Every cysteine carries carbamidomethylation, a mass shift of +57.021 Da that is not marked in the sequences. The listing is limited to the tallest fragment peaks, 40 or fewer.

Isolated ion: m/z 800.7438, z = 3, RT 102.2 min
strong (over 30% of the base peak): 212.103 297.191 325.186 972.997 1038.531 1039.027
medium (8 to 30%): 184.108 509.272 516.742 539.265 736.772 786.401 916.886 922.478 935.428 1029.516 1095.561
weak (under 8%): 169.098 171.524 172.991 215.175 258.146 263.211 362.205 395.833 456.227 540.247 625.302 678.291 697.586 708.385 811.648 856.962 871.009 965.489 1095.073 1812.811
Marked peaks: 184.108: a2 | 212.103: b2 | 258.146: y2-NH3 | 297.191: a3 | 325.186: b3 | 362.205: y3 | 456.227: b4 | 509.272: y4 | 539.265: b5-H2O | 856.962: y15++ | 922.478: y16++ | 972.997: y17++ | 1029.516: y18-H2O++ | 1038.531: y18++ | 1039.027: y18++ M+1 | 1095.073: y19++
Call: [Carbamyl]-PAIMTMLADHAARQLLDFSQK
Match probability: 90%
PTMs: carbamylation on the N-terminus; Molecular formula: C104H170N30O31S2; Mass error: +0.2 ppm; Share of listed intensity explained: 76%; Protein: Exportin-1 (XPO1, O14980)

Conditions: The sample derives from Homo sapiens. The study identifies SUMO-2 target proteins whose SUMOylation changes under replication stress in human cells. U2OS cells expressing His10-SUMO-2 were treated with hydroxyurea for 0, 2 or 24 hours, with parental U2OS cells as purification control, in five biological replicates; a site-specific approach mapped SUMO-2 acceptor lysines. Proteolytic enzyme: trypsin. MS2 fragmentation method: HCD.